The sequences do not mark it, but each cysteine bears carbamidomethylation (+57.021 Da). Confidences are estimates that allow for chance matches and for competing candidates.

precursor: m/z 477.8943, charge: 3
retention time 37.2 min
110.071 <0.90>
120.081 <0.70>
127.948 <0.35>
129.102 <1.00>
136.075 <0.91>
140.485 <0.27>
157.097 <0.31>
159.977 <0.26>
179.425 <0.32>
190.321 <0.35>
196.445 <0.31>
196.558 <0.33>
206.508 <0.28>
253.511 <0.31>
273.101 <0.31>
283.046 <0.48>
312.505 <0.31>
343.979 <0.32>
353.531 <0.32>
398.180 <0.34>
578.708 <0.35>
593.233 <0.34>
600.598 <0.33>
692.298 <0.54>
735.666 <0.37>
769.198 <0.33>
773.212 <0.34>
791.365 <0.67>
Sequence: GVSPYHVVEECR
Posterior probability: 0.90
Competing matches: none close
PTMs: only the fixed ones; Monoisotopic mass: 1430.6612 Da; Mass error: -0.1 ppm; Explained intensity: 42%; Cleavages seen: 4 of 11; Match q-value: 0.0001; Protein: Aspartyl aminopeptidase (DNPEP, A0A671YWU3); Residues: 25-36; Taxon: Sparus aurata
Ion assignments:
110.071 <0.90> imm H
120.081 <0.70> unassigned
127.948 <0.35> unassigned
129.102 <1.00> a2
136.075 <0.91> imm Y
140.485 <0.27> unassigned
157.097 <0.31> b2
159.977 <0.26> unassigned
179.425 <0.32> unassigned
190.321 <0.35> unassigned
196.445 <0.31> unassigned
196.558 <0.33> unassigned
206.508 <0.28> unassigned
253.511 <0.31> unassigned
273.101 <0.31> unassigned
283.046 <0.48> unassigned
312.505 <0.31> unassigned
343.979 <0.32> unassigned
353.531 <0.32> unassigned
398.180 <0.34> internal PYH
578.708 <0.35> unassigned
593.233 <0.34> y4
600.598 <0.33> unassigned
692.298 <0.54> y5
735.666 <0.37> unassigned
769.198 <0.33> unassigned
773.212 <0.34> unassigned
791.365 <0.67> y6

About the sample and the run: The analysed material came from Sparus aurata. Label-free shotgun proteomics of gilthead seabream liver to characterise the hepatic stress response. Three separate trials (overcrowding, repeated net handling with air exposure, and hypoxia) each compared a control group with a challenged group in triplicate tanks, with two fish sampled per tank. Experimental condition: material: liver; trial: net handling; time: 45 days. The digest was prepared with trypsin. Source instrument: Q Exactive.